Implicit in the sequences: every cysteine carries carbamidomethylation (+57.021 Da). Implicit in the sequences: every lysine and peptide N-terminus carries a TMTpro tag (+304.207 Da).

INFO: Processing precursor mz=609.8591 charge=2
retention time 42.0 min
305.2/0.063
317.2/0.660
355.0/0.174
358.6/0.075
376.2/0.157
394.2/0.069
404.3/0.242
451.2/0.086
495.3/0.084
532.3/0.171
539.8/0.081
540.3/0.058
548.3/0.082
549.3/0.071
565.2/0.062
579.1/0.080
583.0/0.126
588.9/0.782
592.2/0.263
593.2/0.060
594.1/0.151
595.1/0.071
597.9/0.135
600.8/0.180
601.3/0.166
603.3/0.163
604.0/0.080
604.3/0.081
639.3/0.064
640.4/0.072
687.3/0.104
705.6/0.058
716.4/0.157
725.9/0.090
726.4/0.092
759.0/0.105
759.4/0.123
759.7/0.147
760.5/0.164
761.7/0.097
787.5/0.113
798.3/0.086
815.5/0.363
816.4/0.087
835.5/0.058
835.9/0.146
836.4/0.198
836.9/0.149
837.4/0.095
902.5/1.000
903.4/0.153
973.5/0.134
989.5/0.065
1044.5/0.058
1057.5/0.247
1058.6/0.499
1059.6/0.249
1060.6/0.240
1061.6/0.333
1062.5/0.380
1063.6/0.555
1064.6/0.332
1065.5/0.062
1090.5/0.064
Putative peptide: VSGIGPSAAR
Posterior probability: 90%
Other candidates: n/a
Modified residues: only the fixed ones; Elemental formula: C46[13C]7H92N14[15N]2O16; Intensity explained: 29%; From protein: DNA polymerase beta (POLB, P06746); Organism: Homo sapiens; Measured neutral mass: 1217.704 Da; Stretches of unproven order: S2-G3, I4-S7
Fragment assignments: 317.2 y3, 815.5 y9, 548.3 b3, 902.5 b7, 973.5 b8, 1044.5 b9, 540.3 y6-H2O, 376.2 a1, 787.5 a6, 404.3 b1 or y4, 600.8 parent-H2O++, 816.4 y9 M+1, 903.4 b7 M+1

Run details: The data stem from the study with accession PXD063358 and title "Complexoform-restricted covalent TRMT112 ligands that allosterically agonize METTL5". Organism(s): Homo sapiens. Sample details: strain: Ramos; material: cells; extract: streptavidin enrichment of probe-labelled proteins (protein-directed ABPP); method: TMT multiplex, MS3, Orbitrap; multiplexed conditions: DMSO or competitors FWG-1A, FWG-1B, FWG-2A, FWG-2B (50 µM, 3 h) followed by alkyne probes FWG-3A, FWG-3B, FWG-4A, FWG-4B (10 µM, 1 h); fraction: 01. Proteins were subjected to digestion with trypsin. MS2 fragmentation method: CID. Fragment masses are of low resolution, good to about 0.5 m/z.